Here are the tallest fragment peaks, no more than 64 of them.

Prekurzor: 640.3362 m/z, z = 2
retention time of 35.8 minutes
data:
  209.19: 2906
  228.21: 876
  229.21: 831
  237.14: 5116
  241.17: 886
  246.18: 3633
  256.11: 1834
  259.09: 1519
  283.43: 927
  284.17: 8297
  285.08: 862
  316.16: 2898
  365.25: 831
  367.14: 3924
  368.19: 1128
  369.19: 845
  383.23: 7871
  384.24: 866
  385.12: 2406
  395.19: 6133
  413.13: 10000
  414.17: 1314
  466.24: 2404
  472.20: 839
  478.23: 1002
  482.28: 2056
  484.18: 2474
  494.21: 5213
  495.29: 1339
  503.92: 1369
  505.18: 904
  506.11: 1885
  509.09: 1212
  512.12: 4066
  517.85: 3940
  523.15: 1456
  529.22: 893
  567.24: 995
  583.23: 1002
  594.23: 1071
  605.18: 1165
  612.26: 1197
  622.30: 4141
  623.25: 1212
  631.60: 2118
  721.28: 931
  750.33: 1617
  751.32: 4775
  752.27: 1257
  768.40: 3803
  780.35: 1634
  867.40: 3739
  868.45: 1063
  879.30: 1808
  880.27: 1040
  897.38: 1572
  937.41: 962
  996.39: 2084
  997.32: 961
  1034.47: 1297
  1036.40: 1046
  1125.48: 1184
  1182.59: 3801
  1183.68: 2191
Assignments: 246.18: y2 +VK | 383.23: y3 +H | 482.28: y4 +V | 583.23: y5 +T | 768.40: y7 +QG | 867.40: y8 +V | 996.39: y9 +E | 1125.48: y10 +E | 1182.59: y11 +G | 284.17: b3 +PGE | 413.13: b4 +E | 512.12: b5 +V | 897.38: b9 | 1034.47: b10 +H | 517.85: b10(2+) | 228.21: y2-H2O | 365.25: y3-H2O | 395.19: b4-H2O | 494.21: b5-H2O | 622.30: b6-H2O | 780.35: b8-H2O | 879.30: b9-H2O | 256.11: a3 | 385.12: a4 | 484.18: a5 | 612.26: a6 | 631.60: precursor-H2O(2+) | 384.24: y3 isotope | 414.17: b4 isotope | 495.29: b5-H2O isotope | 868.45: y8 isotope | 880.27: b9-H2O isotope | 997.32: y9 isotope | 1183.68: y11 isotope
Candidate: PGEEVQGTVHVK, 0.99
Mods: none
Molecular formula: C55H90N16O19
Calculated mass: 1278.6568 Da
Intensity explained: 67%
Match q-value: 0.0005
Protein: Sporulation-control protein spo0M (spo0M, P71088)
Location: 29-40
Order not shown by the fragments: Q6-G7, V11-K12

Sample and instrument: The analysed material came from Bacillus subtilis subsp. subtilis NCIB 3610 = ATCC 6051 = DSM 10. Conditions of this sample: strain: NCIB 3610; material: pellicle biofilm cells; time: 32 h. The enzyme used for digestion was trypsin. Acquired with HCD fragmentation. The fragment scans are low resolution (about ±0.5 m/z).